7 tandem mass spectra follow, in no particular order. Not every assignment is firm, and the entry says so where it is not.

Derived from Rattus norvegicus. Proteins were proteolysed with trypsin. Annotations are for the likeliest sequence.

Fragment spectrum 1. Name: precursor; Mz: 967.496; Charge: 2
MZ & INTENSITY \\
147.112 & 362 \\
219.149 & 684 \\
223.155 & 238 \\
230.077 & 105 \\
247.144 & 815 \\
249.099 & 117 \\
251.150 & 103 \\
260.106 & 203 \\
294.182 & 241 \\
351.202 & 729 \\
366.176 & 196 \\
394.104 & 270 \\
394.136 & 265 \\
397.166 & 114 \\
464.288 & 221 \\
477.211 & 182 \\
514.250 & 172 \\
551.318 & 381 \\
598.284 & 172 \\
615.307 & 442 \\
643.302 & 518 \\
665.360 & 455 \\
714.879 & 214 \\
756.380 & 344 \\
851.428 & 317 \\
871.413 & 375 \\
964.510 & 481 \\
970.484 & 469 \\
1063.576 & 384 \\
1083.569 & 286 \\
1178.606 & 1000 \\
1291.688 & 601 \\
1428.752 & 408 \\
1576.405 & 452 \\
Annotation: y1 +K at 147.112 | y2 +F at 294.182 | y3 +G at 351.202 | y4 +L at 464.288 | y5 +S at 551.318 | y6 +N at 665.360 | y7 +E[+57.0215] at 851.428 | y8 +L at 964.510 | y9 +V at 1063.576 | y10 +D at 1178.606 | y11 +I at 1291.688 | y12 +H at 1428.752 | y12²⁺ at 714.879 | b2 +VF at 247.144 | b5 +MQH at 643.302 | b6 +I at 756.380 | b7 +D at 871.413 | b8 +V at 970.484 | b9 +L at 1083.569 | a2 at 219.149 | a5 at 615.307 | int. HI-CO at 223.155 | int. HI at 251.150 | int. MQ at 260.106 | int. HID at 366.176 | int. MQH at 397.166 | int. DVLE[+57.0215] at 514.250
Peptide call: VFMQHIDVLE[+57.0215]NSLGFK, probability 0.90

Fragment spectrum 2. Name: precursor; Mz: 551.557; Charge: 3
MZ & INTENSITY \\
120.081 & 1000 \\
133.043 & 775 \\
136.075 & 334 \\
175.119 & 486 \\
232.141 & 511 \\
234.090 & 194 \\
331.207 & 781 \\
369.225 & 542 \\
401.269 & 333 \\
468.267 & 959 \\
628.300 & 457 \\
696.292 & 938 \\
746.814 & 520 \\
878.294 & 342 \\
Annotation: y1 +R at 175.119 | y2 +G at 232.141 | y3 +V at 331.207 | y4 +H at 468.267 | y5 +C[+57.0215] at 628.300 | y12²⁺ at 696.292 | y13²⁺ +T at 746.814 | b8 at 878.294 | a1 at 133.043 | a2 at 234.090 | imm(F) at 120.081
Peptide call: C[+57.0215]TSFDSTGFC[+57.0215]HVGR with a sodium ion in place of a proton (+21.982 Da) (unlocalised), probability 0.90

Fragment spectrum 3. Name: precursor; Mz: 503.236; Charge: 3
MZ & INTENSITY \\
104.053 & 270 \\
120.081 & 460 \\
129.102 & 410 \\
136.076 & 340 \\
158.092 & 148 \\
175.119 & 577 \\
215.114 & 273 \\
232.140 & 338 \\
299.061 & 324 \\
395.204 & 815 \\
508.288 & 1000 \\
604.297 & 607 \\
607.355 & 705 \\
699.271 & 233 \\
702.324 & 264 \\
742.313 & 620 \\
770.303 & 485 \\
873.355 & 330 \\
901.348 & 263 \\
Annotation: y1 +R at 175.119 | y2 +G at 232.140 | y3 +Y at 395.204 | y4 +L at 508.288 | y5 +V at 607.355 | b6 at 699.271 | b7 +A at 770.303 | b8 +M at 901.348 | y1-NH3 at 158.092 | y2-NH3 at 215.114 | a7 at 742.313 | a8 at 873.355 | imm(M) at 104.053 | imm(F) at 120.081 | imm(Y) at 136.076
Peptide call: NGETFQAMVLYGR, carrying a sodium ion in place of a proton (+21.982 Da) at an undetermined site, probability 0.90

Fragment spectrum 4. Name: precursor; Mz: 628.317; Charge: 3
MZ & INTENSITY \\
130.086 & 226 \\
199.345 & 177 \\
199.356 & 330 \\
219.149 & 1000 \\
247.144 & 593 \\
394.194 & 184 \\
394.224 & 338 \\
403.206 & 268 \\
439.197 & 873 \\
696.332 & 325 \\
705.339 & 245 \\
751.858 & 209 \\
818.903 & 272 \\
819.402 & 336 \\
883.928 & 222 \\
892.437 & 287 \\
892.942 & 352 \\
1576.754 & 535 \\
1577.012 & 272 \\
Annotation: y12²⁺ at 705.339 | y14²⁺ +VQ at 818.903 | y15²⁺ +F at 892.437 | b2 +VF at 247.144 | b7²⁺ at 439.197 | y1-NH3 at 130.086 | y12-H2O²⁺ at 696.332 | y15-NH3²⁺ at 883.928 | a2 at 219.149 | y14²⁺ 13C at 819.402 | y15²⁺ 13C at 892.942
Peptide call: VFVQHIDVLENSLGFK + a calcium ion in place of two protons (+37.947 Da) (site open), probability 0.40

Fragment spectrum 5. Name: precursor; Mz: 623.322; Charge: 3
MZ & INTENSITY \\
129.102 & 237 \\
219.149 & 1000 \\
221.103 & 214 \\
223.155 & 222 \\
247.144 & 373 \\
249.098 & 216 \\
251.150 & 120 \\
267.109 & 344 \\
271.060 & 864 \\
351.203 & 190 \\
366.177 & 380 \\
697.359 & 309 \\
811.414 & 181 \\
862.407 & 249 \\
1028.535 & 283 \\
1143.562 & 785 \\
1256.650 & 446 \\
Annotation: y3 +GFK at 351.203 | y9 at 1028.535 | y10 +D at 1143.562 | y11 +I at 1256.650 | y12²⁺ +H at 697.359 | y14²⁺ +VE at 811.414 | b2 +VF at 247.144 | y1-H2O at 129.102 | a2 at 219.149 | int. HI-CO at 223.155 | int. EH-H2O at 249.098 | int. HI at 251.150 | int. EH at 267.109 | int. VEH at 366.177
Peptide call: VFVEHIDVLENSLGFK with a sodium ion in place of a proton (+21.982 Da) (unlocalised), probability 0.40

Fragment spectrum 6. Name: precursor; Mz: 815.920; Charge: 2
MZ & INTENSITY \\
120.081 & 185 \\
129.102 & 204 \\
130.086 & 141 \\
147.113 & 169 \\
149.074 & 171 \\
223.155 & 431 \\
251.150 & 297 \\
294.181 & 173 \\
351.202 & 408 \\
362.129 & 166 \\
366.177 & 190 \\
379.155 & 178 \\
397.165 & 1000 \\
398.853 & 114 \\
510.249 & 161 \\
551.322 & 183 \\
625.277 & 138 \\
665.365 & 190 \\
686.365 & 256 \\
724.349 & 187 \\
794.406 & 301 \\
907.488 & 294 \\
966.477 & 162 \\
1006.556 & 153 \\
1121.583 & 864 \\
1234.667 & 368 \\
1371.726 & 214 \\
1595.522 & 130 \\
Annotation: y1 +K at 147.113 | y2 +F at 294.181 | y3 +G at 351.202 | y5 +SL at 551.322 | y6 +N at 665.365 | y7 +E at 794.406 | y8 +L at 907.488 | y9 +V at 1006.556 | y10 +D at 1121.583 | y11 +I at 1234.667 | y12 +H at 1371.726 | y12²⁺ at 686.365 | b3 +MQH at 397.165 | b4 +I at 510.249 | b5 +D at 625.277 | b6 +V at 724.349 | b8 +LE at 966.477 | y1-H2O at 129.102 | y1-NH3 at 130.086 | b3-H2O at 379.155 | int. HI-CO at 223.155 | int. HI at 251.150 | int. HID at 366.177 | imm(F) at 120.081
Peptide call: MQHIDVLENSLGFK, probability 0.99

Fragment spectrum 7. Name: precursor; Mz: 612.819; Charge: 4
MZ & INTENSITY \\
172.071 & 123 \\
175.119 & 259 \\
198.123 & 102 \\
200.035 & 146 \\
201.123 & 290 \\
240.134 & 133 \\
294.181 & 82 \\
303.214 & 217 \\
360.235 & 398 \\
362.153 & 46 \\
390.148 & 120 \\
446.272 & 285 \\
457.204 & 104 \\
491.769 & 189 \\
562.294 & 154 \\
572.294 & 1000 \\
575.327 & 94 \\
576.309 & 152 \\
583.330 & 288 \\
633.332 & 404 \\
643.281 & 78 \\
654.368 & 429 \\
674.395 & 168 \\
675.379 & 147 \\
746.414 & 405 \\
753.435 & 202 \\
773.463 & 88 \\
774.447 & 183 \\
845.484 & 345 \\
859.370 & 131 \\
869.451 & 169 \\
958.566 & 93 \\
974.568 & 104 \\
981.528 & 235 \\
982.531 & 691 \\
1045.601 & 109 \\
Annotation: y1 +R at 175.119 | y2 +K at 303.214 | y5 +ASD at 576.309 | y6 +V at 675.379 | y7 +V at 774.447 | y9 +SI at 974.568 | b2 +GN at 172.071
Peptide call: GNLDVDKLNGDWFSIVVASDKR, probability 0.85